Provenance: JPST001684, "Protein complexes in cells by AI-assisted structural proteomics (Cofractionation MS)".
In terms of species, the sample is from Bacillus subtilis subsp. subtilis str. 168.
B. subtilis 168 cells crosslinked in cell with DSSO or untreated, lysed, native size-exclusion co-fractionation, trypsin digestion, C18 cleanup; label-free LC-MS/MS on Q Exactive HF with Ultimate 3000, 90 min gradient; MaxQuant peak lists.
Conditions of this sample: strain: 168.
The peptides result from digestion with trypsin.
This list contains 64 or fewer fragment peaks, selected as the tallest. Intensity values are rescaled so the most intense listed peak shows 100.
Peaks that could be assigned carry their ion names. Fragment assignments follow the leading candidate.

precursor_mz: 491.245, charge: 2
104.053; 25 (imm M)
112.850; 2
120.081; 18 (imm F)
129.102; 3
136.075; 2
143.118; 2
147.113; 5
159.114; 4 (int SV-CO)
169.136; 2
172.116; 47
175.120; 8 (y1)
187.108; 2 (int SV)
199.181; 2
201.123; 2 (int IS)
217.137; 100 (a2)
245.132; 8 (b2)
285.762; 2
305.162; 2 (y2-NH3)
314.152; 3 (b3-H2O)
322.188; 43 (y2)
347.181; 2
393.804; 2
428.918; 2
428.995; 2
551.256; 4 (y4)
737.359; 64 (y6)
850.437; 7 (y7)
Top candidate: MISVNDFR, 99%
Elemental formula: C42H68N12O13S | Calculated mass: 980.4750 Da | Matched intensity: 80% | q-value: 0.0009 | Species: Bacillus subtilis | Neutral mass: 980.475 Da